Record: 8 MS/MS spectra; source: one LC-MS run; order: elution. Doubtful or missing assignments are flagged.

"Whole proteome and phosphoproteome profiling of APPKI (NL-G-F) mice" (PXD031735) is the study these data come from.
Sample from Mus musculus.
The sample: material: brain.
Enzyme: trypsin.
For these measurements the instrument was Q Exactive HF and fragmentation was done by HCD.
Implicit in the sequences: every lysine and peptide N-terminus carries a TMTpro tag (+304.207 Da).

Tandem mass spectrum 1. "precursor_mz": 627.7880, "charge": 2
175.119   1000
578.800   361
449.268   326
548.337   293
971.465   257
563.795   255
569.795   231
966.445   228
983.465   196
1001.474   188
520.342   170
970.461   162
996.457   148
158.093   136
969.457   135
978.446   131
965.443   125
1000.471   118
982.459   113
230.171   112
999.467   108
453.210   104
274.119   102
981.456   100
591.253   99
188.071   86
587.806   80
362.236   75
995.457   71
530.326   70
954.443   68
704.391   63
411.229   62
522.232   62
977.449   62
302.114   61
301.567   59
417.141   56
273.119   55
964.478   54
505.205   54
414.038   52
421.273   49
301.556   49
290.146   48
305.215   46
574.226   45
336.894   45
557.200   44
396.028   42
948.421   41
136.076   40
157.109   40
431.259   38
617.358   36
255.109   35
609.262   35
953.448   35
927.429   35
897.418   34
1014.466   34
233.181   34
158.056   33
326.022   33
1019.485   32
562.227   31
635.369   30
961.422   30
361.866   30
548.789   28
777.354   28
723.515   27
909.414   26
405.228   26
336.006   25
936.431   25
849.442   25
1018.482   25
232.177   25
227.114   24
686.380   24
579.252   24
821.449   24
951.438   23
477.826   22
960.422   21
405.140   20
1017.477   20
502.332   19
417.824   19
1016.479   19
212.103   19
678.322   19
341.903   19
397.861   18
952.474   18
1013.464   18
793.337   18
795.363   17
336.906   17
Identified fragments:
175.119 y1
290.146 y2
453.210 y3
362.236 b1
449.268 b2
548.337 b3
635.369 b4
157.109 y1-H2O
158.093 y1-NH3
273.119 y2-NH3
522.232 y4-H3PO4
609.262 y5-H3PO4
795.363 y7-H3PO4
431.259 b2-H2O
530.326 b3-H2O
617.358 b4-H2O
704.391 b5-H3PO4
421.273 a2
520.342 a3
578.800 precursor-H3PO4^2+
136.076 immonium Y
305.215 intact tag
Call: GSVSS(+79.97)YDR - 98%
Modified residues: phosphorylation on S5
Chemical formula: C43[13C]7H81N12[15N]2O21P
Intensity explained: 39%

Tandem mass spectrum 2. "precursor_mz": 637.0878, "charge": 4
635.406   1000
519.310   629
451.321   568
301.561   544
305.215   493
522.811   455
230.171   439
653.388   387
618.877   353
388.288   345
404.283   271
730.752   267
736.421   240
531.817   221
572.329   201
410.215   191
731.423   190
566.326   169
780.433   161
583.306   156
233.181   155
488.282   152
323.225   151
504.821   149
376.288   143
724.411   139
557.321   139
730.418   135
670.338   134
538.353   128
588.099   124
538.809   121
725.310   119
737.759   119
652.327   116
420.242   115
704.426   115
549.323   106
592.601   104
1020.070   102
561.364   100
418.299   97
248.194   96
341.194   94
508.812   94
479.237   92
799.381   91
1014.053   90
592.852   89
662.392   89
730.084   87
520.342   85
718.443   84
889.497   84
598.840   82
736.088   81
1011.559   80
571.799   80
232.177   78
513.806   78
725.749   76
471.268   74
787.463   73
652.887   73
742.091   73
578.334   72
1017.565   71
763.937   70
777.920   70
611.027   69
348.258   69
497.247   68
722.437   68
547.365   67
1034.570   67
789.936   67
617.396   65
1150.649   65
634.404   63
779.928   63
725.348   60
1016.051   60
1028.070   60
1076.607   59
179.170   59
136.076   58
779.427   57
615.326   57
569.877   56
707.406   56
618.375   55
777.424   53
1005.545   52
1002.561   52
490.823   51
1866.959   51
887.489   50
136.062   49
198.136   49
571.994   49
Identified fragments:
451.321 y1
538.353 y2
635.406 y3
571.799 y7^2+
404.283 b1
519.310 b2
504.821 b4^2+
561.364 b5^2+
618.877 b6^2+
520.342 y2-H2O
617.396 y3-H2O
618.375 y3-NH3
704.426 y4-H3PO4
522.811 y7-H3PO4^2+
653.388 b7-H3PO4^2+
376.288 a1
341.194 int PSR
718.443 int DGKL
305.215 intact tag
Call: VDGKLDS(+79.97)PSRS(+79.97)PSK - 65%; or VDGKLDS(+79.97)PS(+79.97)RSPSK - 35%
The doubt is over which residue is modified.

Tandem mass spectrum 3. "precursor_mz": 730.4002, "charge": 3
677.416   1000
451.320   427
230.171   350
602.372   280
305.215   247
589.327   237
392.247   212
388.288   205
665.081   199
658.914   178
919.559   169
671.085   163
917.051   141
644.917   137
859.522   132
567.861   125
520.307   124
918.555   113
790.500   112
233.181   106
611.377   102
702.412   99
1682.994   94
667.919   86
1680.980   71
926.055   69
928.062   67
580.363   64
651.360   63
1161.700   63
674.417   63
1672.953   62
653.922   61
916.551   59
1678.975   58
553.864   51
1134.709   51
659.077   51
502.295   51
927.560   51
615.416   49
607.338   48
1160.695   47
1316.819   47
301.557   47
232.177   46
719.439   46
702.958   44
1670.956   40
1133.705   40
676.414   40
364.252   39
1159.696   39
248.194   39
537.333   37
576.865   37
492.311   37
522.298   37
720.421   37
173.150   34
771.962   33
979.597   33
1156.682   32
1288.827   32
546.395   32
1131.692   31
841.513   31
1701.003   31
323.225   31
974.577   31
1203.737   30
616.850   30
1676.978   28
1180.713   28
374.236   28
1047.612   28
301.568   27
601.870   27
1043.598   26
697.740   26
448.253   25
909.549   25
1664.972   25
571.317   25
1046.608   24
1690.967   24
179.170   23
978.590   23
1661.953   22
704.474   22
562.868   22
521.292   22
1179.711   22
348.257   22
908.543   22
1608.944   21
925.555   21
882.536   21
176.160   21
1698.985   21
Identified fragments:
451.320 y1
580.363 y2
677.416 y3
790.500 y4
392.247 b1
520.307 b2
616.850 b5^2+
859.522 y5-H3PO4
702.958 y7-H3PO4^2+
502.295 b2-H2O
589.327 b3-H3PO4
702.412 b4-H3PO4
1134.709 b5-H3PO4
567.861 b5-H3PO4^2+
651.360 b6-H3PO4^2+
364.252 a1
492.311 a2
697.740 precursor-H3PO4^3+
305.215 intact tag
Call: SQS(+79.97)LKS(+79.97)IPEK - 99%
Modified residues: phosphorylation on S3 and phosphorylation on S6
Chemical formula: C72[13C]21H162N16[15N]6O32P2
Intensity explained: 40%

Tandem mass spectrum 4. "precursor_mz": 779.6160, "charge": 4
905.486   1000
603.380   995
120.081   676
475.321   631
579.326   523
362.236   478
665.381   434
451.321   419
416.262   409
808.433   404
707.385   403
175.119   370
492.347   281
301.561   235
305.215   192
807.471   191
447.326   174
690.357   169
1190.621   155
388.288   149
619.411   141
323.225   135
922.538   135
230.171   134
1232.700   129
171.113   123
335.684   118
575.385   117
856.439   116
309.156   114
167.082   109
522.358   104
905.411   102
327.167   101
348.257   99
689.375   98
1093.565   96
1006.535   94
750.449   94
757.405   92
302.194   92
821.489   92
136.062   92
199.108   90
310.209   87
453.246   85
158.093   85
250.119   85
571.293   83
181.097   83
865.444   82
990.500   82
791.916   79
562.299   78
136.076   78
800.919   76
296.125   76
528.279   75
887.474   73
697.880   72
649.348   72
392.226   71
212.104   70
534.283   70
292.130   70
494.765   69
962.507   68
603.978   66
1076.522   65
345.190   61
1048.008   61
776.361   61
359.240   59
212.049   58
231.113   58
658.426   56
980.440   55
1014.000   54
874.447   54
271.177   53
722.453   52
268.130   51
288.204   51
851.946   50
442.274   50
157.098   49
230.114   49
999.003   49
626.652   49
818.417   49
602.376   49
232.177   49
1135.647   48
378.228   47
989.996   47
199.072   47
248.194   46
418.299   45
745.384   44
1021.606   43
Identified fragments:
175.119 y1
288.204 y2
359.240 y3
416.262 y4
579.326 y5
707.385 y6
808.433 y7
905.486 y8
453.246 y8^2+
1006.535 y9
1093.565 y10
1190.621 y11
362.236 b1
475.321 b2
603.380 b3
750.449 b4
807.471 b5
158.093 y1-NH3
271.177 y2-NH3
562.299 y5-NH3
690.357 y6-NH3
887.474 y8-H2O
494.765 y9-H2O^2+
697.880 b10-H3PO4^2+
447.326 a2
575.385 a3
722.453 a4
171.113 int TP-CO
181.097 int TP-H2O
199.108 int TP
212.104 int TQ-H2O
230.114 int TQ
292.130 int QY
309.156 int PTQ-H2O
327.167 int PTQ
120.081 immonium F
136.076 immonium Y
305.215 intact tag
Call: GLQFGS(+79.97)SFQRHS(+79.97)EPSTPTQYGALR - 45%; or GLQFGSS(+79.97)FQRHS(+79.97)EPSTPTQYGALR - 35%; or GLQFGS(+79.97)S(+79.97)FQRHSEPSTPTQYGALR - 15%
The doubt is over which residue is modified.

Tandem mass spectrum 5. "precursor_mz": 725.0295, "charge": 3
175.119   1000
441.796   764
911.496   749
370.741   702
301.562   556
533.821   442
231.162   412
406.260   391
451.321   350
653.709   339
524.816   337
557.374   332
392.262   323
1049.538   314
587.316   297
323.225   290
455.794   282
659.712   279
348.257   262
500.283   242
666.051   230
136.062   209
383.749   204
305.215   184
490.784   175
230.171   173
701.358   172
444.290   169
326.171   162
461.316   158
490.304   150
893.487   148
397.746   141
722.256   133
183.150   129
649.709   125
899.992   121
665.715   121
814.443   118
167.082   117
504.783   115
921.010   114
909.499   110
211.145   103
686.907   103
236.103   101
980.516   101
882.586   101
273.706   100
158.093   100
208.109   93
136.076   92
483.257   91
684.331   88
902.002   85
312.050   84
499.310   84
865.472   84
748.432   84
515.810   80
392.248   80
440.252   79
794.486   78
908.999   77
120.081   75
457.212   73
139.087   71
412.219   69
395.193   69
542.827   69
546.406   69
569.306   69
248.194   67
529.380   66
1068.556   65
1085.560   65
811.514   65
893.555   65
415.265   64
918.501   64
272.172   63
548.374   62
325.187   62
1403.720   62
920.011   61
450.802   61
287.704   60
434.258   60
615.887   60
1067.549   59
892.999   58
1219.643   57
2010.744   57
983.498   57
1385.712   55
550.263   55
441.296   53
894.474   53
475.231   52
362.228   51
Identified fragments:
175.119 y1
500.283 y4
587.316 y5
701.358 y6
814.443 y7
911.496 y8
461.316 b1
231.162 b1^2+
287.704 b2^2+
504.783 b6^2+
158.093 y1-NH3
483.257 y4-NH3
569.306 y5-H2O
684.331 y6-NH3
893.487 y8-H2O
894.474 y8-NH3
980.516 y9-H3PO4
1067.549 y10-H3PO4
557.374 b2-NH3
370.741 b4-H3PO4^2+
811.514 b5-H3PO4
406.260 b5-H3PO4^2+
455.794 b6-H3PO4^2+
499.310 b7-H3PO4^2+
546.406 a2
325.187 int PLN
326.171 int PLD
412.219 int PLNS
305.215 intact tag
1068.556 y10-H3PO4 isotope
Call: RIPS(+79.97)AVSS(+79.97)PLNSPLDR - 98%
Modified residues: phosphorylation on S4 and phosphorylation on S8
Chemical formula: C81[13C]7H152N24[15N]2O33P2
Intensity explained: 40%

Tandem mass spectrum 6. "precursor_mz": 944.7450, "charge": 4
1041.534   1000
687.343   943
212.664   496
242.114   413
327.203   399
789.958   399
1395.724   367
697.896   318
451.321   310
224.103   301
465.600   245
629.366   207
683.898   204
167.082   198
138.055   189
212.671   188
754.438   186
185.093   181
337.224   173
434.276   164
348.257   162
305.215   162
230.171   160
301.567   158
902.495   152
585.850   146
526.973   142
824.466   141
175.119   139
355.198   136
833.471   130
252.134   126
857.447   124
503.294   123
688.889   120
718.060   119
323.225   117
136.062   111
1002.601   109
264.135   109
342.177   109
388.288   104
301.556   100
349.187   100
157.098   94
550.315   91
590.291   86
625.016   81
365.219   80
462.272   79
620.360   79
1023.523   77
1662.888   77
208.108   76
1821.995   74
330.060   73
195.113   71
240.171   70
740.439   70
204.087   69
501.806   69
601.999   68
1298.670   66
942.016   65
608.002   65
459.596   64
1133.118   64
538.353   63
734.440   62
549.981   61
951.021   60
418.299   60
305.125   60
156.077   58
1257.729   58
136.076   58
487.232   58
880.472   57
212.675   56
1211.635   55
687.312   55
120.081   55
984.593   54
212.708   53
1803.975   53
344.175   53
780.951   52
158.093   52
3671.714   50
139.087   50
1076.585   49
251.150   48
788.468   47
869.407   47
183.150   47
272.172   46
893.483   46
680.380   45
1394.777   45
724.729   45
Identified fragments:
175.119 y1
252.134 y5^2+
590.291 y6
687.343 y7
344.175 y7^2+
857.447 y9
1041.534 y11
1211.635 y13
1298.670 y14
1395.724 y15
1662.888 y18
880.472 y19^2+
1002.601 b6
501.806 b6^2+
585.850 b8^2+
1257.729 b9
629.366 b9^2+
1394.777 b10
697.896 b10^2+
465.600 b10^3+
754.438 b11^2+
503.294 b11^3+
789.958 b12^2+
526.973 b12^3+
833.471 b13^2+
158.093 y1-NH3
342.177 y3-NH3
1023.523 y11-H2O
984.593 b6-H2O
620.360 b9-H2O^2+
688.889 b10-H2O^2+
780.951 b12-H2O^2+
824.466 b13-H2O^2+
1821.995 b15-H3PO4
157.098 int SP-CO
167.082 int SP-H2O
185.093 int SP
195.113 int PP
224.103 int PSG-H2O
242.114 int PSG
251.150 int HL
349.187 int PPPG
355.198 int GLPS
365.219 int PPGL
462.272 int PPPGL
305.215 intact tag
Call: RLNNLSPASHLASSS(+79.97)PPPGLPSGLPSGLPSGSPSR - 70%; or RLNNLSPASHLASS(+79.97)SPPPGLPSGLPSGLPSGSPSR - 15%; or RLNNLSPASHLAS(+79.97)SSPPPGLPSGLPSGLPSGSPSR - 10%
The doubt is over which residue is modified.

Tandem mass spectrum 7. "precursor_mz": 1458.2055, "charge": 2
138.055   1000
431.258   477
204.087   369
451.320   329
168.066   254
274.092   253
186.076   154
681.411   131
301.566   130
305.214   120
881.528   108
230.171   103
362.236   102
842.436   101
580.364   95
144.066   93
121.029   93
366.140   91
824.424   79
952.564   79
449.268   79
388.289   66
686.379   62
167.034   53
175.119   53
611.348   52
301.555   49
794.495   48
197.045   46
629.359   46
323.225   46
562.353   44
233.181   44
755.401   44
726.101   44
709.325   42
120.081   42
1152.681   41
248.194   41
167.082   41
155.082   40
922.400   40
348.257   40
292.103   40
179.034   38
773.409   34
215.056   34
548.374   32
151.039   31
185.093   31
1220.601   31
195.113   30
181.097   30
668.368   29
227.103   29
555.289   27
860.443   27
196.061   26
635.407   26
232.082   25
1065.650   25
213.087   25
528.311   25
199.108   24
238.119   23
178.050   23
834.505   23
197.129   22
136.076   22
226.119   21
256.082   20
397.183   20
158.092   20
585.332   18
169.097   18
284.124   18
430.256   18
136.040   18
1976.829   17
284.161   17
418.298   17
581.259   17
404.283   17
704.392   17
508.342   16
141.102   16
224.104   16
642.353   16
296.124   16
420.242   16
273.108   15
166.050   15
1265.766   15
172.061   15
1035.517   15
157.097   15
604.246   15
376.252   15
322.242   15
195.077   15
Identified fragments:
451.320 y1
580.364 y2
681.411 y3
794.495 y4
881.528 y5
952.564 y6
1065.650 y7
1152.681 y8
1265.766 y9
362.236 b1
562.353 y2-H2O
431.258 b2-H3PO4
528.311 b3-H3PO4
629.359 b4-H3PO4
709.325 b4-H2O
686.379 b5-H3PO4
773.409 b6-H3PO4
860.443 b7-H3PO4
397.183 int PNNA
305.214 intact tag
Call: GS(+79.97)PTGSSPNNAS(+79.97)ELSLASLTEK - 55%; or GSPTGSS(+79.97)PNNAS(+79.97)ELSLASLTEK - 20%; or GSPTGS(+79.97)SPNNAS(+79.97)ELSLASLTEK - 15%
The doubt is over which residue is modified.

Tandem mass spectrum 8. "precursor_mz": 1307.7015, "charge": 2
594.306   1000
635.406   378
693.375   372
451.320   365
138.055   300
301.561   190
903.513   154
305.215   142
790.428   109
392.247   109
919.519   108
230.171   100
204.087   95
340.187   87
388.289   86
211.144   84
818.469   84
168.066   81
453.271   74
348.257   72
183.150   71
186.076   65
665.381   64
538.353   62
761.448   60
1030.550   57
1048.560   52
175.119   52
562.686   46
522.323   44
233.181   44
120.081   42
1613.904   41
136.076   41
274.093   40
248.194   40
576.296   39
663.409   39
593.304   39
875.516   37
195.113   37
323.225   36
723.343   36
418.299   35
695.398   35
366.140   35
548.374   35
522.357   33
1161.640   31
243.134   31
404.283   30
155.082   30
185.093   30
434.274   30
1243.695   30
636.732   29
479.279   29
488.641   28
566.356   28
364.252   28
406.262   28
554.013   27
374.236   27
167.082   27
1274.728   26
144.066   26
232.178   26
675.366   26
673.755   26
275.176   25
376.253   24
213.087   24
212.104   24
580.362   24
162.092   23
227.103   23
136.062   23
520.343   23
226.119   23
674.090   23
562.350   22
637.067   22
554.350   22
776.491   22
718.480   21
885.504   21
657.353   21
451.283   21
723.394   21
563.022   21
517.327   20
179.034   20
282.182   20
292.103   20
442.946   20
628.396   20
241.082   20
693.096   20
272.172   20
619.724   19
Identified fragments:
451.320 y1
538.353 y2
635.406 y3
392.247 b1
479.279 b2
594.306 b3
693.375 b4
790.428 b5
903.513 b6
520.343 y2-H2O
761.448 y5-H3PO4
818.469 y6-H3PO4
919.519 y7-H3PO4
1048.560 y8-H3PO4
1161.640 y9-H3PO4
1274.728 y10-H3PO4
1613.904 y13-H3PO4
576.296 b3-H2O
675.366 b4-H2O
885.504 b6-H2O
364.252 a1
451.283 a2
665.381 a4
875.516 a6
167.082 int PS-H2O
183.150 int PL-CO
185.093 int PS
211.144 int PL
243.134 int LE
340.187 int PLE
453.271 int LPLE
566.356 int PLELL
663.409 int PLPLEL
695.398 int PLELLE
305.215 intact tag
Call: SSDVPLPLELLETGGS(+79.97)PSK - 99%
Modified residues: phosphorylation on S16
Chemical formula: C100[13C]14H191N22[15N]4O40P
Intensity explained: 60%